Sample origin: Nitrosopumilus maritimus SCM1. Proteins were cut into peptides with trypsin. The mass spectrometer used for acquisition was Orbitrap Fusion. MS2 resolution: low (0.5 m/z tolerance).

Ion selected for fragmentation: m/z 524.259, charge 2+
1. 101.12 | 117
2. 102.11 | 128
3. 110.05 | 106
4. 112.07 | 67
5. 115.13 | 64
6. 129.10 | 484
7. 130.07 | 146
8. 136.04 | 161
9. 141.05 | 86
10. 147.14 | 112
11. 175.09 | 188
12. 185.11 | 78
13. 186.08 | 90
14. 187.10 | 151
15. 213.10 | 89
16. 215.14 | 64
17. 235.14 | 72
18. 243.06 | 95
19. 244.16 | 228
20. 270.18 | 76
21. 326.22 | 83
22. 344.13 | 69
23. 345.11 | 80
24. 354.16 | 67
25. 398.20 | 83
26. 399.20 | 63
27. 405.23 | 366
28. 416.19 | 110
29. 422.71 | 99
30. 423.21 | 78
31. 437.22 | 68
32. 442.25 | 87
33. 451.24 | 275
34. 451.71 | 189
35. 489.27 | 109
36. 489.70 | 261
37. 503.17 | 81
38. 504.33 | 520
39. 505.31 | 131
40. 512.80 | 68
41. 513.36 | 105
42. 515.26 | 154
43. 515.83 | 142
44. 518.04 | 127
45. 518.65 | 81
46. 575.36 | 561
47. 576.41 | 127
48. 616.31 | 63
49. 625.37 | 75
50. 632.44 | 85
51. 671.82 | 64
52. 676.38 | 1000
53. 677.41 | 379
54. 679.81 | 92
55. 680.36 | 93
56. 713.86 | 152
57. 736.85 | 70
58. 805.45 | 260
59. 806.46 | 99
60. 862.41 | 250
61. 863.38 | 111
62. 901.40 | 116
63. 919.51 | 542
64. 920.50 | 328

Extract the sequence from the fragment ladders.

Precursor m/z 524.259, charge 2+, neutral mass 1046.503 Da.

In the y series, reading runs from the C-terminus and begins at water plus a proton (19.018):
y1 175.09: +156.07 = R
y3 405.23: +230.14 = possibly D + D, or E + T, or M + V (order not shown)
y4 504.33: +99.10 = V
y5 575.36: +71.03 = A
y6 676.38: +101.02 = T
y7 805.45: +129.07 = E
y8 862.41: +56.96 = G
y9 919.51: +57.10 = G
The whole peptide (MH+) lies 128.00 above the last y ion, matching possibly K/Q, or A + G (order not shown)

Starting from a proton (1.007), the b series reads from the N-terminus:
b? 129.10: +128.09 = possibly K/Q, or A + G (order not shown)
b? 186.08: +56.98 = G
b? 243.06: +56.98 = G

Partial sequence: [gap 128.09]GGETAV[gap 230.14]R.

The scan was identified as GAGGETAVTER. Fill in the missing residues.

128.09 = GA (calculated 128.059)
230.14 = TE (calculated 230.090)
Peptide mass: 1046.499 Da (calculated).

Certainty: confident
Interpreted peaks:
101.12,a2
112.07,b2-NH3
129.10,b2
175.09,y1
186.08,b3
215.14,a4
243.06,b4
344.13,a5
354.16,b5-H2O
405.23,y3
504.33,y4
505.31,y4 13C
515.26,p-H2O(2+)
575.36,y5
576.41,y5 13C
625.37,b8-H2O
676.38,y6
677.41,y6 13C
805.45,y7
806.46,y7 13C
862.41,y8
863.38,y8 13C
919.51,y9
920.50,y9 13C